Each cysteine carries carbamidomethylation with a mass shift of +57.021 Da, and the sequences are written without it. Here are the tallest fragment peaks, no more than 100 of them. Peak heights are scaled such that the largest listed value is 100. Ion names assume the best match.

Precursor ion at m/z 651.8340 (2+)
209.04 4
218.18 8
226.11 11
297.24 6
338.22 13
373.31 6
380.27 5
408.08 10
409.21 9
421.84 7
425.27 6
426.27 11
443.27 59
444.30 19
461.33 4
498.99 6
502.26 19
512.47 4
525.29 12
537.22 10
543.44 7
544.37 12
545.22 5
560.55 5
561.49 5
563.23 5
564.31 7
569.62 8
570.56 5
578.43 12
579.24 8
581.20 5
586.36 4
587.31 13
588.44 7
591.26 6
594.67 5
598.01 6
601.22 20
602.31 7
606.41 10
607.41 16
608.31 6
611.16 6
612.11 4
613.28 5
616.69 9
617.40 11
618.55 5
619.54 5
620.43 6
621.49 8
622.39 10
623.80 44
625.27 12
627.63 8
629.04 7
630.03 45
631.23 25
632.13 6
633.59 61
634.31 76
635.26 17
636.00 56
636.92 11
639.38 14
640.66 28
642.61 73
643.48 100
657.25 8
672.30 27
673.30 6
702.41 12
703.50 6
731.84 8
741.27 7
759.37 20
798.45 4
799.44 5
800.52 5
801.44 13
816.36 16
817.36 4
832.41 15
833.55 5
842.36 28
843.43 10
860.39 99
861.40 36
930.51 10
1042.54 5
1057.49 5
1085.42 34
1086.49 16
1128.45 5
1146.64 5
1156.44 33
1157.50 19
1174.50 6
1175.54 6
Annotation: y(2) = 218.18; y(4) = 443.27; y(5) = 544.37; y(7) = 702.41; y(8) = 801.44; y(9) = 930.51; y(11) = 1146.64; b(3) = 373.31; b(4) = 502.26; b(5) = 601.22; b(6) = 672.30; b(7) = 759.37; b(8) = 860.39; b(10) = 1085.42; b(11) = 1156.44; y(4)-18 = 425.27; y(4)-17 = 426.27; y(6)-18 = 613.28; y(10)-17 = 1042.54; b(2)-18 = 226.11; b(7)-18 = 741.27; b(8)-18 = 842.36; parent-18^2+ = 642.61; y(4) iso1 = 444.30; y(5) iso1 = 545.22; b(5) iso1 = 602.31; b(6) iso1 = 673.30; y(7) iso1 = 703.50; b(8)-18 iso1 = 843.43; b(8) iso1 = 861.40; b(10) iso1 = 1086.49; b(11) iso1 = 1157.50
Sequence: RSEEVASTPQAK
Estimated probability: 99%
Chemical formula: C53H91N17O21; Calculated mass: 1301.6575 Da; Cleavages seen: 9 of 11; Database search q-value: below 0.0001; Neutral mass: 1301.653 Da

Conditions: The sample was prepared from Magallana gigas. Sample details: material: gill mitochondria; extract: phosphoprotein-enriched mitochondrial proteins. The proteins had been digested by trypsin. Low-resolution MS/MS; allow 0.5 m/z on fragment masses.